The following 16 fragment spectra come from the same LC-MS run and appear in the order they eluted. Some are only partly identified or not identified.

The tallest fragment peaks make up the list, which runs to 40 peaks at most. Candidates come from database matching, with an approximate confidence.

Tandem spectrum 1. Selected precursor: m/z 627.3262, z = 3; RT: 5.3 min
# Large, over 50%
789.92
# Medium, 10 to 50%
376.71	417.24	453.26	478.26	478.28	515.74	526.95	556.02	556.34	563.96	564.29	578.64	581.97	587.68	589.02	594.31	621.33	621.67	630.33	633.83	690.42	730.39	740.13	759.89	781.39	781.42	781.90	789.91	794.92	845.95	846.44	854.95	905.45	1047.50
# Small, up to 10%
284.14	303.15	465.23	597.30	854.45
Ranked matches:
1) ATEPSKTSSSAQEKKTVT: 60%
Peak annotations:
  417.24 y7++
  515.74 b11-NH3++
  526.95 y15+++
  621.33 prec-H2O+++
  633.83 y12++
  781.42 y15-NH3++
  789.92 y15++
  1047.50 b11

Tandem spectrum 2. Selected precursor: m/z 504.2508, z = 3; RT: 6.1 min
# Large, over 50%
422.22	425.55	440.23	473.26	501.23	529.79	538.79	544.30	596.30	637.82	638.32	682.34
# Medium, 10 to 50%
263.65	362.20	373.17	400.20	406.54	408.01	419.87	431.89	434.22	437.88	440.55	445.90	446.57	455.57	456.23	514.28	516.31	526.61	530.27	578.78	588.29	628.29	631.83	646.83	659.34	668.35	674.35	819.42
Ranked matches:
1) RMGKAFQKEDTAE: 99%
Modified residues: none
Intensity explained: 46%
Peak annotations:
  263.65 b5-H2O++
  373.17 internal KED
  456.23 b4-NH3
  473.26 b4
  516.31 a5
  529.79 b9-H2O++
  530.27 b9-NH3++
  538.79 b9++
  544.30 b5
  596.30 b10++
  637.82 b11-H2O++
  638.32 b11-NH3++
  646.83 b11++
  674.35 b6-NH3
  682.34 b12++
  819.42 b7

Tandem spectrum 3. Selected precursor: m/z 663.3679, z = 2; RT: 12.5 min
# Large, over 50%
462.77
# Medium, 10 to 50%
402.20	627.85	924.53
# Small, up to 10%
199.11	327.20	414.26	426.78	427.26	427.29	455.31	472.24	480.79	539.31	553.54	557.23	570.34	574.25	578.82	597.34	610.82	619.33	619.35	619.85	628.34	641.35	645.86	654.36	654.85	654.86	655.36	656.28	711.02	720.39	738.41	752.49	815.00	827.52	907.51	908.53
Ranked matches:
1) AVGVRLRGDPTNA: 90%
Modified residues: none
Intensity explained: 73%
Peak annotations:
  199.11 internal PT
  327.20 b4
  402.20 y4
  462.77 b9++
  574.25 y6
  619.33 y12-NH3++
  627.85 y12++
  654.36 prec-H2O++
  654.85 prec-NH3++
  654.86 prec-H2O++ 13C
  655.36 prec-NH3++ 13C
  752.49 b7
  907.51 b9-NH3
  924.53 b9

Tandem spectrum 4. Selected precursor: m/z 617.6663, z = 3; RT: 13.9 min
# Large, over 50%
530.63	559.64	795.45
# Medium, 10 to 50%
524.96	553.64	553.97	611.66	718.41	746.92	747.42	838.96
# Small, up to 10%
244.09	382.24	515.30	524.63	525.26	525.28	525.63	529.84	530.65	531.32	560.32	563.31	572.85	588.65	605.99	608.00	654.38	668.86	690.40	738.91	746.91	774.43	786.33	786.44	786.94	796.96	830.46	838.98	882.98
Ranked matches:
1) SSSPGGAYVTRSSAVRLR: 90%
Modified residues: none
Intensity explained: 66%
Peak annotations:
  244.09 b3-H2O
  530.63 y15+++
  559.64 y16+++
  572.85 y10++
  588.65 y17+++
  611.66 prec-H2O+++
  654.38 y11++
  718.41 y13++
  746.92 y14++
  786.44 y15-H2O++
  786.94 y15-NH3++
  795.45 y15++
  838.96 y16++

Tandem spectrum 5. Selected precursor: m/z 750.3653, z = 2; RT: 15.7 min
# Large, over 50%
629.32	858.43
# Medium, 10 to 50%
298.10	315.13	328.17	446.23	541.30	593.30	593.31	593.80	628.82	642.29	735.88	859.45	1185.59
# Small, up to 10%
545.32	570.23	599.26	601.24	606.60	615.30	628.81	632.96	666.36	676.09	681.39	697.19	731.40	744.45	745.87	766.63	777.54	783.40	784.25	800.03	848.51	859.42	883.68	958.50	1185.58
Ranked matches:
1) NEAPMVPESVKNQG: 90%
Modified residues: none
Intensity explained: 52%
Peak annotations:
  298.10 b3-NH3
  315.13 b3
  328.17 internal PMV
  446.23 y4
  541.30 internal PESVK
  593.30 y11++
  593.80 y11++ 13C
  615.30 y6-NH3
  628.81 y12++
  642.29 b6
  858.43 y8
  1185.59 y11

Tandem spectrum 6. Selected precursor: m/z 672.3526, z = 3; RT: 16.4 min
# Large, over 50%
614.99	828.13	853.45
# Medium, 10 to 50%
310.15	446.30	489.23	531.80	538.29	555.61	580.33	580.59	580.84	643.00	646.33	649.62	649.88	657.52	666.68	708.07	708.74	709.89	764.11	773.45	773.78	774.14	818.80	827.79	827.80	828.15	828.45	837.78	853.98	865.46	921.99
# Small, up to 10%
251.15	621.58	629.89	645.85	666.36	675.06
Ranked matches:
1) ATHSTVQPPRPPPPVRDY: 90%
Modified residues: none
Intensity explained: 29%
Peak annotations:
  310.15 b3
  538.29 b10++
  614.99 y16+++
  645.85 y11++
  666.36 prec-H2O+++
  666.68 prec-NH3+++
  709.89 y12++
  853.45 y15++
  921.99 y16++

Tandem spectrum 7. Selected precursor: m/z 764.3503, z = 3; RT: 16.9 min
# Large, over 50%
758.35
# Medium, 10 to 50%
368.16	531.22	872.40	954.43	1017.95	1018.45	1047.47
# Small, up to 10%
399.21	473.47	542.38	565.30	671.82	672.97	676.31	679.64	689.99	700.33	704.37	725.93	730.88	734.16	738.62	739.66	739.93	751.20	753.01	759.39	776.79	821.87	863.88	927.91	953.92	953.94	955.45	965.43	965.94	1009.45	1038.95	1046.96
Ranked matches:
1) QQQYTQYGHNQRPPYGYY: 90%
Modified residues: none
Intensity explained: 61%
Peak annotations:
  368.16 b3-NH3
  399.21 internal NQR
  531.22 b4-NH3
  676.31 y11++
  758.35 prec-H2O+++
  821.87 y13++
  863.88 y14-NH3++
  872.40 y14++
  953.92 y15++
  965.43 b16-NH3++
  1009.45 y16-NH3++
  1017.95 y16++
  1018.45 y16++ 13C
  1046.96 b17-NH3++
  1047.47 b17-NH3++ 13C

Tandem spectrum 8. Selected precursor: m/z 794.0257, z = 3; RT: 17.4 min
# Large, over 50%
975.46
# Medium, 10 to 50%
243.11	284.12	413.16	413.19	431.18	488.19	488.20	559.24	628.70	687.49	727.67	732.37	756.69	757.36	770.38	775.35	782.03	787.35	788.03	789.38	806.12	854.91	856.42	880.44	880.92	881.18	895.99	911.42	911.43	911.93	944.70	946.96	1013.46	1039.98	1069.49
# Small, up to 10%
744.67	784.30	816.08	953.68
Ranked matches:
1) (ac)-ASTEGANNMPKQVEVRMHDSH: 90%
Modified residues: acetylation on the N-terminus
Intensity explained: 45%
Peak annotations:
  243.11 y2
  284.12 b3-H2O
  413.16 b4-H2O
  431.18 b4
  488.19 b5
  559.24 b6
  788.03 prec-H2O+++
  911.43 y15++
  911.93 y15++ 13C
  946.96 y16++
  975.46 y17++
  1039.98 y18++
  1069.49 b19++

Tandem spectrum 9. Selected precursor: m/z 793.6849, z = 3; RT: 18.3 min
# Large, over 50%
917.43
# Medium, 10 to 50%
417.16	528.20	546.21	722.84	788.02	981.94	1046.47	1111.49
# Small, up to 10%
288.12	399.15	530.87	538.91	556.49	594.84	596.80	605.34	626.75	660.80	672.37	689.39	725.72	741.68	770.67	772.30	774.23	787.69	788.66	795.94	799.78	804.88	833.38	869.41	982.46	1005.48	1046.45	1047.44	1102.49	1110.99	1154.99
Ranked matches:
1) ASEEEPEYGEESRSYRGLQY: 90%
Modified residues: none
Intensity explained: 72%
Peak annotations:
  288.12 b3
  399.15 b4-H2O
  417.16 b4
  528.20 b5-H2O
  546.21 b5
  722.84 y12++
  772.30 b7
  787.69 prec-H2O+++
  788.02 prec-NH3+++
  869.41 y7-NH3
  917.43 y15++
  981.94 y16++
  1046.47 y17++
  1102.49 y18-NH3++
  1110.99 y18++
  1111.49 y18++ 13C

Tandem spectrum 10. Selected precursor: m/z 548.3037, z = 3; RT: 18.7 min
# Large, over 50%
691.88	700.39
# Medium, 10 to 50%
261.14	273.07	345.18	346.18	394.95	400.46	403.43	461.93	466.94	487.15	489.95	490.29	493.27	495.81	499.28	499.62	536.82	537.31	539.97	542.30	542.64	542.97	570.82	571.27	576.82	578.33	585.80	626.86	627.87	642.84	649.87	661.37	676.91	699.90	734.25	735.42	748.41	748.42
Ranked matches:
1) DKTPEEKDKVLVLE: 90%
Modified residues: none
Intensity explained: 40%
Peak annotations:
  261.14 y2
  345.18 b3
  536.82 y9++
  542.30 prec-H2O+++
  542.64 prec-NH3+++
  542.97 prec-NH3+++ 13C
  571.27 b5
  585.80 b10++
  649.87 y11++
  691.88 b12++
  700.39 y12++
  748.42 b13++

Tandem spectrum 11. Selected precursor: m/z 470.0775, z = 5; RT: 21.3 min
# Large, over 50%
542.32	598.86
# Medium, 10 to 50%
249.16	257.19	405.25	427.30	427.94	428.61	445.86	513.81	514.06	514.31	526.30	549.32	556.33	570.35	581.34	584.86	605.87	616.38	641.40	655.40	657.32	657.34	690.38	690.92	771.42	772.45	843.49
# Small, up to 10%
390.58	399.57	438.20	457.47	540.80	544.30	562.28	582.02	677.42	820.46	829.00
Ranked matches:
1) GIKKKGERADLIAYLKKATNE: 90%
Modified residues: none
Intensity explained: 47%
Peak annotations:
  399.57 b11+++
  405.25 internal YLK
  427.30 b4
  542.32 b10++
  562.28 y5
  598.86 b11++
  655.40 b12++
  690.38 y6
  690.92 b13++
  772.45 b14++
  829.00 b15++

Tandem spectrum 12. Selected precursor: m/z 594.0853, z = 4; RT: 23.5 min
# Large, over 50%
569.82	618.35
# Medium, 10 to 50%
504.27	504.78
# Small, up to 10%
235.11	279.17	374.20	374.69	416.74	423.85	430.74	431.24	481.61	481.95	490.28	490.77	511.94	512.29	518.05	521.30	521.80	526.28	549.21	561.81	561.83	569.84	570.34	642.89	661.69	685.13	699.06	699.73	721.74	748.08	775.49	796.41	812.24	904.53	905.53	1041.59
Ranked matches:
1) (ac)-AVKVHTTKRGDPHELRNIFL: 90%
Modified residues: acetylation on the N-terminus
Intensity explained: 64%
Peak annotations:
  279.17 y2
  512.29 y8-H2O++
  521.30 y8++
  521.80 y8++ 13C
  569.82 y9++
  618.35 b11++
  699.06 b18+++
  748.08 b19+++
  775.49 y6
  904.53 y7
  1041.59 y8

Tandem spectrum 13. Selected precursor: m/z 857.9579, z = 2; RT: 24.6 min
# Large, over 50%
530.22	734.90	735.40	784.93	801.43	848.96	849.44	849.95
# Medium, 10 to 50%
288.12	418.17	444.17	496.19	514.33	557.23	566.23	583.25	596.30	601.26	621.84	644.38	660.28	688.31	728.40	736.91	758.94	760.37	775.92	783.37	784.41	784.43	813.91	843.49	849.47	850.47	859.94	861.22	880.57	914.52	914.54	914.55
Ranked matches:
1) (ac)-ASNNTASIAQARKLVE: 90%
Modified residues: acetylation on the N-terminus
Intensity explained: 50%
Peak annotations:
  530.22 b5
  583.25 b6-H2O
  601.26 b6
  734.90 b14++
  735.40 b14++ 13C
  775.92 b15-NH3++
  783.37 b8-H2O
  784.43 b15++
  801.43 y15++
  848.96 prec-H2O++
  849.44 prec-NH3++
  849.95 prec-NH3++ 13C
  914.54 y8

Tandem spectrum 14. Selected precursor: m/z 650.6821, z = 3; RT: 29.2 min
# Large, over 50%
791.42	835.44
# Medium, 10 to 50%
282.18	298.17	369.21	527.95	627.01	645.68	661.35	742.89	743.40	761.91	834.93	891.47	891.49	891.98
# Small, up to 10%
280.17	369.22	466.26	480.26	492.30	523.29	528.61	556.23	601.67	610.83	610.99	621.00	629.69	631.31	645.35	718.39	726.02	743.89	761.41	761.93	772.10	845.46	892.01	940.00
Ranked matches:
1) APISPGPLTPMREKDVLE: 90%
Modified residues: none
Intensity explained: 61%
Peak annotations:
  282.18 b3
  298.17 internal PIS
  369.21 b4
  466.26 b5
  523.29 b6
  627.01 y17+++
  742.89 y13++
  791.42 y14++
  834.93 y15++
  835.44 y15++ 13C
  845.46 b16++
  891.47 y16++
  940.00 y17++

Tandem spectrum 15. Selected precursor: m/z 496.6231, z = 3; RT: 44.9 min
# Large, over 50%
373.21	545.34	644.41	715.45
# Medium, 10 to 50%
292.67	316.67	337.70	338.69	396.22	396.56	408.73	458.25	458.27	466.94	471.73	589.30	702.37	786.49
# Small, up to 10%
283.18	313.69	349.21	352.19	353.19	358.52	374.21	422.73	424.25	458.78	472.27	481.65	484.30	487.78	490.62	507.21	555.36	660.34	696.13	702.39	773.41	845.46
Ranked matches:
1) (ac)-MRKMLAAVSRVLA: 99%
Modified residues: acetylation on the N-terminus
Intensity explained: 50%
Peak annotations:
  422.73 b7++
  458.25 b3
  472.27 b8++
  490.62 prec-H2O+++
  545.34 y5
  589.30 b4
  644.41 y6
  702.37 b5
  715.45 y7
  773.41 b6
  786.49 y8

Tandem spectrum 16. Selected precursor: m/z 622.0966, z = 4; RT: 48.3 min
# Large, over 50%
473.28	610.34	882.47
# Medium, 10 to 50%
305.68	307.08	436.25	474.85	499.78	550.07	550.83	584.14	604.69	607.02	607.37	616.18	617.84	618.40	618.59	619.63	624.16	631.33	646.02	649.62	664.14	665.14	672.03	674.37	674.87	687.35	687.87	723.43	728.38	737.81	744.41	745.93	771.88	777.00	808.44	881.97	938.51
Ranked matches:
1) (ac)-MDNRKRLAYAIIQFLHGQLR: 90%
Modified residues: acetylation on the N-terminus
Intensity explained: 63%
Peak annotations:
  305.68 y5++
  473.28 y4
  499.78 y8++
  550.07 y18++++
  610.34 y5
  617.84 prec-NH3++++
  631.33 b10++
  687.87 b11++
  723.43 y6
  744.41 b12++
  808.44 b13++
  881.97 b14++
  882.47 b14++ 13C
  938.51 b15++

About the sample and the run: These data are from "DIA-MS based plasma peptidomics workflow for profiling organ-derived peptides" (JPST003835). Species of origin: Mus musculus. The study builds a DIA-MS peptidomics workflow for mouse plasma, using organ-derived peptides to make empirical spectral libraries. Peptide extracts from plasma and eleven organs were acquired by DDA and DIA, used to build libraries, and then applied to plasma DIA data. Recorded for this sample: material: cerebellum; extract: endogenous peptide extract. No protease step here; the peptides were measured undigested. The instrument was timsTOF HT.